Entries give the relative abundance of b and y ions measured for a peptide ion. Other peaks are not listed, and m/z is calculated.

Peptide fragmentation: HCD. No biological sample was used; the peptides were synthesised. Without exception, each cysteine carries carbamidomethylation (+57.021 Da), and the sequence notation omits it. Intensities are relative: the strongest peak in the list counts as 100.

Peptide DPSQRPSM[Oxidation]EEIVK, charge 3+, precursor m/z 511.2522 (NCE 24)
660.335 ... 100.0 "y11^2+"
616.819 ... 23.0 "y10^2+"
213.087 ... 20.0 "b2"
552.790 ... 13.0 "y9^2+"
708.861 ... 8.0 "y12^2+"
147.113 ... 7.0 "y1"
300.119 ... 4.0 "b3"
474.739 ... 4.0 "y8^2+"
292.643 ... 3.0 "b5^2+"
587.246 ... 3.0 "b10^2+"
948.471 ... 3.0 "y8"
246.181 ... 2.0 "y2"
584.279 ... 2.0 "b5"
359.265 ... 1.0 "y3"
488.308 ... 1.0 "y4"
643.788 ... 1.0 "b11^2+"
764.386 ... 1.0 "y6"

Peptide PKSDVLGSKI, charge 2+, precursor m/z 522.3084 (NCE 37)
818.462 ... 100.0 "y8"
226.155 ... 78.0 "b2"
260.197 ... 50.0 "y2"
404.250 ... 49.0 "y4"
946.557 ... 49.0 "y9"
517.334 ... 35.0 "y5"
640.366 ... 23.0 "b6"
784.420 ... 23.0 "b8"
347.229 ... 21.0 "y3"
616.403 ... 21.0 "y6"
697.388 ... 19.0 "b7"
428.214 ... 18.0 "b4"
527.282 ... 17.0 "b5"
456.761 ... 16.0 "b9^2+"
132.102 ... 13.0 "y1"
731.430 ... 12.0 "y7"
313.187 ... 10.0 "b3"
473.782 ... 10.0 "y9^2+"
912.515 ... 7.0 "b9"

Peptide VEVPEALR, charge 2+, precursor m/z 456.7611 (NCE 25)
585.336 ... 100.0 "y5"
229.118 ... 88.0 "b2"
684.404 ... 33.0 "y6"
293.171 ... 24.0 "y5^2+"
342.706 ... 14.0 "y6^2+"
328.187 ... 13.0 "b3"
813.446 ... 7.0 "y7"
359.240 ... 3.0 "y3"
488.283 ... 3.0 "y4"
175.119 ... 1.0 "y1"